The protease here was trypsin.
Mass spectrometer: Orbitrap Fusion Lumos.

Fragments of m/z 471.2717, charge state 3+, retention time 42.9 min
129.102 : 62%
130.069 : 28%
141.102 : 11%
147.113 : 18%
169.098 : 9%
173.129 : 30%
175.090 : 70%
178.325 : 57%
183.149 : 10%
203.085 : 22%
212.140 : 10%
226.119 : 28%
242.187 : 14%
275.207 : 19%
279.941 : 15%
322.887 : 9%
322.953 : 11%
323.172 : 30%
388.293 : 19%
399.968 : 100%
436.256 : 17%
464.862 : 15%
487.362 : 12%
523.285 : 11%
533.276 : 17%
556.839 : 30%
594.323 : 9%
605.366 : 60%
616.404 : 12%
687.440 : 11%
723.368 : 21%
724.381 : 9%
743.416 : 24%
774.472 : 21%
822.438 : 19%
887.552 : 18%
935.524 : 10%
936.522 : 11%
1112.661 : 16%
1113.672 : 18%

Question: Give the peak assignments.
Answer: 147.11 y1, 275.21 y2, 388.29 y3, 487.36 y4, 616.40 y5, 687.44 y6, 774.47 y7, 887.55 y8, 1112.66 y10, 556.84 y10^2, 605.37 y11^2, 203.09 b2, 129.10 y1-18, 175.09 a2, 323.17 internal PPQ, 436.26 internal PPQI, 594.32 internal PPQISA, 1113.67 y10+i

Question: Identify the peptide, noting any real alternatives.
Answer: MAPPQISAEVLKK
Posterior probability: 99%

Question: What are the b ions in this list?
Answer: b2.

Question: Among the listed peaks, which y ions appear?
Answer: y1, y2, y3, y4, y5, y6, y7, y8, y10 and y11.

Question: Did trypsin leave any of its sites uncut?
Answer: 1 missed, following K12.

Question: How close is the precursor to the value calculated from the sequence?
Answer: Compared with the calculated m/z (471.2708), the error amounts to +2.0 ppm.